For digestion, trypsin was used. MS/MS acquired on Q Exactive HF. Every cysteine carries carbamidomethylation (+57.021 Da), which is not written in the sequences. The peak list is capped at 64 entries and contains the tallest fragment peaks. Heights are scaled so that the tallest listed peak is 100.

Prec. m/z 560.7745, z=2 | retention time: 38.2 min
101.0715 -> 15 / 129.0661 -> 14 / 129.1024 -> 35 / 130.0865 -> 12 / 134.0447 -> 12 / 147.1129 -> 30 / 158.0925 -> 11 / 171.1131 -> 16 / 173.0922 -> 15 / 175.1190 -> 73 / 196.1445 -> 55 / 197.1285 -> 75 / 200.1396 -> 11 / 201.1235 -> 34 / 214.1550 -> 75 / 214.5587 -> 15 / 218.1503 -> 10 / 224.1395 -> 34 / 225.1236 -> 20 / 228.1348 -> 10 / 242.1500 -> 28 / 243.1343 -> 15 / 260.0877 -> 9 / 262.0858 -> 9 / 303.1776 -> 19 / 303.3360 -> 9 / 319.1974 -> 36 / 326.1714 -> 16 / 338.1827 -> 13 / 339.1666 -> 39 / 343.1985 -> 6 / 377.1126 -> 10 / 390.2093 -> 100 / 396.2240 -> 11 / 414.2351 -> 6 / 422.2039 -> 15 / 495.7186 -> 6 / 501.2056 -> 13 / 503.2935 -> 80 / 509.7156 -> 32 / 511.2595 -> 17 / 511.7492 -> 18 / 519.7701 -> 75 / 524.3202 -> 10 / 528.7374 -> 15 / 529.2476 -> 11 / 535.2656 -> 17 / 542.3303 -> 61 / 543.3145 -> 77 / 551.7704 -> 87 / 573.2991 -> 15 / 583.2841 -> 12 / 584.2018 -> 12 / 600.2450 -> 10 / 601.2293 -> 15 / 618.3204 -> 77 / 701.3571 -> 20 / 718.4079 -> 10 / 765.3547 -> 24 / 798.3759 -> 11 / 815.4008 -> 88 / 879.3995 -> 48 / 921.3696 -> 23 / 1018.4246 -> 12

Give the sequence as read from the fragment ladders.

The 2+ precursor ion, m/z 560.7745, has neutral mass 1119.534 Da.

y fragments, read from the C-terminus, starting with one water and one proton (19.018):
y1 175.1190: +156.1012 = R
y2 303.1776: +128.0586 = Q
y3 390.2093: +87.0317 = S
y4 503.2935: +113.0842 = L/I
y5 618.3204: +115.0269 = D
y6 765.3547: +147.0343 = M(+15.99)
y7 879.3995: +114.0448 = N
What remains between the final y ion and the whole peptide (MH+)? 241.14 = a gap that may be L/I + Q (this step gives no order)

These singly charged ions give only part of the sequence: [gap 241.14]NM[Oxidation]DLSQR. Read L as L or I.

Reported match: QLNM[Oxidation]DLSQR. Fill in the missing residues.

Gap 241.14 -> QL (241.143)
The whole peptide comes to 1119.534 Da, against 1119.534 measured.

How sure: 0.99
Fragment ions: 101.0715 = a1, 158.0925 = y1-NH3, 175.1190 = y1, 200.1396 = LN-CO internal, 201.1235 = LS internal, 214.1550 = a2, 224.1395 = b2-H2O, 225.1236 = b2-NH3, 228.1348 = LN internal, 242.1500 = b2, 262.0858 = NM[Oxidation] internal, 303.1776 = y2, 338.1827 = b3-H2O, 339.1666 = b3-NH3, 377.1126 = NM[Oxidation]D internal, 390.2093 = y3, 503.2935 = y4, 551.7704 = prec-H2O²⁺, 600.2450 = b5-H2O, 601.2293 = b5-NH3, 618.3204 = y5, 701.3571 = y6-CH4SO, 765.3547 = y6, 815.4008 = y7-CH4SO, 879.3995 = y7